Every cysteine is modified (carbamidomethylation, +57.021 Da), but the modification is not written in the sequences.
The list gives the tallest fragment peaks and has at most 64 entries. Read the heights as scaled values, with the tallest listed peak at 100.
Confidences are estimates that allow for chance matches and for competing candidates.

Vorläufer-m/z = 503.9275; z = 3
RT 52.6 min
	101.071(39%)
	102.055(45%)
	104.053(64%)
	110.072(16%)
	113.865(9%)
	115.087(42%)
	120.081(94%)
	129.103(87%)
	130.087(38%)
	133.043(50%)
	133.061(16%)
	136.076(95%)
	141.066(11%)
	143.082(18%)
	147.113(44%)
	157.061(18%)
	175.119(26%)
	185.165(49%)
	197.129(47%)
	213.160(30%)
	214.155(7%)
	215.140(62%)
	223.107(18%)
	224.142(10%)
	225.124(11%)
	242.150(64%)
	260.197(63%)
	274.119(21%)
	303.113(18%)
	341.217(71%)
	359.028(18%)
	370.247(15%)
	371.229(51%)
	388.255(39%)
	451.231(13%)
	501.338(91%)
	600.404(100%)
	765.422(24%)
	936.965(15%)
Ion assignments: 147.113 [y1+]; 260.197 [y2+]; 388.255 [y3+]; 501.338 [y4+]; 600.404 [y5+]; 143.082 [b2+]; 303.113 [b3+]; 129.103 [y1-H2O+]; 130.087 [y1-NH3+]; 370.247 [y3-H2O+]; 371.229 [y3-NH3+]; 115.087 [a2+]; 341.217 [int. VLQ]; 101.071 [Imm-Q]; 102.055 [Imm-E]; 133.043 [Imm-C(cam)]; 136.076 [Imm-Y]
Proposed sequence: AACSYDEIVLQLK
Match confidence: firm, 99%
Modifications: only the fixed ones
Chemical formula: C66H108N16O22S
Monoisotopic mass: 1508.7545 Da
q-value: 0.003
Neutral mass: 1508.761 Da
Order not shown by the fragments: S4-I8

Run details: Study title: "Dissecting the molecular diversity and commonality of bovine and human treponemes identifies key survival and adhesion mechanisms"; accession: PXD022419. Conditions of this sample: organism: Treponema pedis; material: cell pellet. Proteolytic enzyme: trypsin. Spectra were acquired on Q Exactive.